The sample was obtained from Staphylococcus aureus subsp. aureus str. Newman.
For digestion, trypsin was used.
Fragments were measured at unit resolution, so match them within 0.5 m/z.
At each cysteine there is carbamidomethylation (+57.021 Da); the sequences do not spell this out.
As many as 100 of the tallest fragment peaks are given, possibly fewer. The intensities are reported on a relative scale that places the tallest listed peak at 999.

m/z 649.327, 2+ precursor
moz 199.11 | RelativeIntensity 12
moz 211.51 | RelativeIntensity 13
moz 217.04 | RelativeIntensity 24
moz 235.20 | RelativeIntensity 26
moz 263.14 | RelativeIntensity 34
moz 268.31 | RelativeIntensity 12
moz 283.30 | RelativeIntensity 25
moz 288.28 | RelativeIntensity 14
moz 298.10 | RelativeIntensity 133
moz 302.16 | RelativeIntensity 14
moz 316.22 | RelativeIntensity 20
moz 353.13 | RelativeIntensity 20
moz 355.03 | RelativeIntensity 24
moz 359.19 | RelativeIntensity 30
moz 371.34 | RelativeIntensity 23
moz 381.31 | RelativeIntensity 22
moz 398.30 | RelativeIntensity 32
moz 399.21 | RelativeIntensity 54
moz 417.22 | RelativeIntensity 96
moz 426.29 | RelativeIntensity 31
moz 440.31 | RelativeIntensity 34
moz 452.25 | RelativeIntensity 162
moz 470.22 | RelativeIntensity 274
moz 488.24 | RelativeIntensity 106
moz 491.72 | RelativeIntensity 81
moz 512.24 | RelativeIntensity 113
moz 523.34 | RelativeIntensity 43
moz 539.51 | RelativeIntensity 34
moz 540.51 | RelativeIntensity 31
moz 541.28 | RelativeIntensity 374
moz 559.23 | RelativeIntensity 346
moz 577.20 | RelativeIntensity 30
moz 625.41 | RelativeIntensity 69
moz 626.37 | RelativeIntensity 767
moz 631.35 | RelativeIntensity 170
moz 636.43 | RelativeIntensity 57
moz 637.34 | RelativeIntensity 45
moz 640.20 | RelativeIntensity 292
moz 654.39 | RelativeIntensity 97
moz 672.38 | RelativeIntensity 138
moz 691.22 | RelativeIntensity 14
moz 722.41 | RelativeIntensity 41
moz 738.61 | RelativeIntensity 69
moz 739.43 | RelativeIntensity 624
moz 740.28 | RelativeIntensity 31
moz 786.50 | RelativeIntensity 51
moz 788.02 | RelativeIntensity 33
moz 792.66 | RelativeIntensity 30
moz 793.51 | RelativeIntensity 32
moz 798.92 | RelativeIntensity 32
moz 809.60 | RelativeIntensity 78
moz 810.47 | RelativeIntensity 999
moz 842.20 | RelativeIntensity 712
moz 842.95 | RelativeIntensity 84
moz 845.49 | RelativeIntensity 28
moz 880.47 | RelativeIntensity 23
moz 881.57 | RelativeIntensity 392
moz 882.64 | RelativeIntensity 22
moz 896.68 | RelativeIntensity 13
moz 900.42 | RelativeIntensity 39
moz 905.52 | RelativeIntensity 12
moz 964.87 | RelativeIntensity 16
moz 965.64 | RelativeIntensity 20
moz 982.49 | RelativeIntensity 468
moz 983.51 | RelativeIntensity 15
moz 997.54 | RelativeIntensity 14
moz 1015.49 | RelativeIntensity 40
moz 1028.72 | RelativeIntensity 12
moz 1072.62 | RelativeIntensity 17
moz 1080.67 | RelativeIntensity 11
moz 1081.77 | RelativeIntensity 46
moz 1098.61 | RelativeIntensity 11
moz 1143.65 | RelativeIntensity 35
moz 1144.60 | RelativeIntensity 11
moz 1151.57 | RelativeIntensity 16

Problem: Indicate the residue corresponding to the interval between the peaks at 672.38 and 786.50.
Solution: Spacing 114.12 -> asparagine (N), residue mass 114.04.

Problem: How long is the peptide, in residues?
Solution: Its length is 13 residues.

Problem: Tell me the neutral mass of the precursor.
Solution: 1296.639 Da; that is (m/z − 1.00728) times 2.

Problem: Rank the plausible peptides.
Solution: DTVTAAINNDGAK(+8) (99%)

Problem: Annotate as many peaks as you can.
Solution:
b(2)-H2O: 199.11
b(2): 217.04
y(3): 283.30
b(3)-H2O: 298.10
y(4): 398.30
b(4)-H2O: 399.21
b(4): 417.22
b(5)-H2O: 470.22
b(5): 488.24
y(10)++: 491.72
y(5): 512.24
y(11)++ or b(6)-H2O: 541.28
b(6): 559.23
y(6): 626.37
precursor-H2O++: 640.20
b(7)-H2O: 654.39
b(7): 672.38
y(7)-NH3: 722.41
y(7): 739.43
y(7) M+1: 740.28
b(8): 786.50
y(8)-NH3: 793.51
y(8): 810.47
y(9): 881.57
y(9) M+1: 882.64
b(9): 900.42
y(10): 982.49
y(10) M+1: 983.51
b(10): 1015.49
b(12): 1143.65
b(12) M+1: 1144.60

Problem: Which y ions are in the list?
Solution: y3, y4, y5, y6, y7, y8, y9 and y10.

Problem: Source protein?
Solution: Phenol-soluble modulin beta 1 (NWMN_1084, A0A0H3KCA8), residues 10 to 22.

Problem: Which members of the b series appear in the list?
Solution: b2, b4, b5, b6, b7, b8, b9, b10 and b12.

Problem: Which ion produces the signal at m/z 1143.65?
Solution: The signal at m/z 1143.65 is annotated b(12): the first 12 residues (DTVTAAINNDGA), charge 1+.